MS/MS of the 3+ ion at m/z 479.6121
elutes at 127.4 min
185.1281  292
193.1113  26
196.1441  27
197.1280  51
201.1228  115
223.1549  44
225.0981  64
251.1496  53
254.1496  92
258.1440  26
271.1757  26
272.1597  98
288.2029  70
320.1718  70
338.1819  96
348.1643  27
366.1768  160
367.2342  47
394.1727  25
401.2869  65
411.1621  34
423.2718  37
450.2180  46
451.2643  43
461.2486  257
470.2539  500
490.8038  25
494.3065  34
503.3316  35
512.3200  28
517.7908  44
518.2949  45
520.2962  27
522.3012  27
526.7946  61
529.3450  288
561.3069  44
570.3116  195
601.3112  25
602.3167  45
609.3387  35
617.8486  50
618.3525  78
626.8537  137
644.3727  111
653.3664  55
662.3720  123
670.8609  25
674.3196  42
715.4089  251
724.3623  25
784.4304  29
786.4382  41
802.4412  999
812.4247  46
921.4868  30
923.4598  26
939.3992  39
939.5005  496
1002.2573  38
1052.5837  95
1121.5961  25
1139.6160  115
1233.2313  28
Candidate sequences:
- LAISLHSADQLIR 99%
Theoretical neutral mass: 1435.8147 Da
Intensity explained: 83%
Bond coverage: 11 of 12
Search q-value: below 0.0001
Marked peaks: 185.1281 = b2 | 201.1228 = int IS | 223.1549 = int LH-CO | 225.0981 = int HS | 251.1496 = int LH | 254.1496 = int AIS-H2O | 271.1757 = y2-NH3 | 272.1597 = int AIS | 288.2029 = y2 | 320.1718 = int SLH-H2O | 338.1819 = int SLH | 367.2342 = b4-H2O | 401.2869 = y3 | 411.1621 = int HSAD | 451.2643 = int ISLH | 461.2486 = y8-H2O^2 | 470.2539 = y8^2 | 512.3200 = y4-NH3 | 517.7908 = y9-H2O^2 | 518.2949 = y9-H2O^2 M+1 | 526.7946 = y9^2 | 529.3450 = y4 | 561.3069 = y10-H2O^2 | 570.3116 = y10^2 | 617.8486 = y11-H2O^2 | 626.8537 = y11^2 | 644.3727 = y5 | 653.3664 = y12-H2O^2 | 662.3720 = y12^2 | 715.4089 = y6 | 784.4304 = y7-H2O | 802.4412 = y7 | 921.4868 = y8-H2O | 939.5005 = y8 | 1052.5837 = y9 | 1121.5961 = y10-H2O | 1139.6160 = y10

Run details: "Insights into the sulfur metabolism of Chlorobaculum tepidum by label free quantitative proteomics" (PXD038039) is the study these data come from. Species sampled: Chlorobaculum tepidum TLS. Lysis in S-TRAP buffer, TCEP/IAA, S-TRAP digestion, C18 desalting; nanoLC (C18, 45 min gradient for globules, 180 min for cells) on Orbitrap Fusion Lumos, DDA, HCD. Conditions of this sample: material: whole cell lysate; time: 20 hours post incubation. Enzymatic digestion was performed using trypsin. These are HCD spectra.